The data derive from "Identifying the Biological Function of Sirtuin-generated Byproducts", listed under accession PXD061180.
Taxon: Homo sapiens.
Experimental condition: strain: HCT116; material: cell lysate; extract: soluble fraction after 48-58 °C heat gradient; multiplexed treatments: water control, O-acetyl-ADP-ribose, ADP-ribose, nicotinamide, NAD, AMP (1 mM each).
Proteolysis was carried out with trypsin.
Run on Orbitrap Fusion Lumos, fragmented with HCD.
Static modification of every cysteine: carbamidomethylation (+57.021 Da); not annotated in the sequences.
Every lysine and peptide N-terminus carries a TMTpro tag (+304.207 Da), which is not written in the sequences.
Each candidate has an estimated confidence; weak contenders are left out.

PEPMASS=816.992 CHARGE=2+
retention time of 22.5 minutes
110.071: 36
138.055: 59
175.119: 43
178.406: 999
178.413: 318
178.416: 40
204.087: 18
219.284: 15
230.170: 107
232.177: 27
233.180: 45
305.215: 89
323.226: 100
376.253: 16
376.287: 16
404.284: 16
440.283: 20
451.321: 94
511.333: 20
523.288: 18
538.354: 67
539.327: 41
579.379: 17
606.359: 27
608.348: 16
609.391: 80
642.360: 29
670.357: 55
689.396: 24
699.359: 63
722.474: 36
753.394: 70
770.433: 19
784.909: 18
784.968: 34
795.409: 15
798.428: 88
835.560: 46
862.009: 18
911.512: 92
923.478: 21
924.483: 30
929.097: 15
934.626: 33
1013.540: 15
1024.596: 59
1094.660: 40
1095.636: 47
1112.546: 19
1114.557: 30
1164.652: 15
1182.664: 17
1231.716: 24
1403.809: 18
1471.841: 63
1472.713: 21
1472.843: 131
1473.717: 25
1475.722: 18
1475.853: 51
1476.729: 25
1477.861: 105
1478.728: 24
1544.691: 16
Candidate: PHCVLLASK
Chance of being right: 99%
Alternative assignments: n/a
PTMs: only the fixed ones | Formula: C61[13C]14H127N15[15N]4O18S | Monoisotopic mass: 1631.9678 Da | Explained intensity: 26% | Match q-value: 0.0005 | Protein's organism: Homo sapiens
Marked peaks:
451.321: y(1)+
911.512: b(5)+
305.215: intact tag
798.428: b(4)+
609.391: y(3)+
538.354: y(2)+
699.359: b(3)+
1024.596: b(6)+
1095.636: b(7)+
835.560: y(5)+
539.327: b(2)+
1094.660: y(7)+
722.474: y(4)+
110.071: imm. H
934.626: y(6)+
1231.716: y(8)+
511.333: a(2)+
770.433: a(4)+
1182.664: b(8)+
1164.652: b(8)-H2O+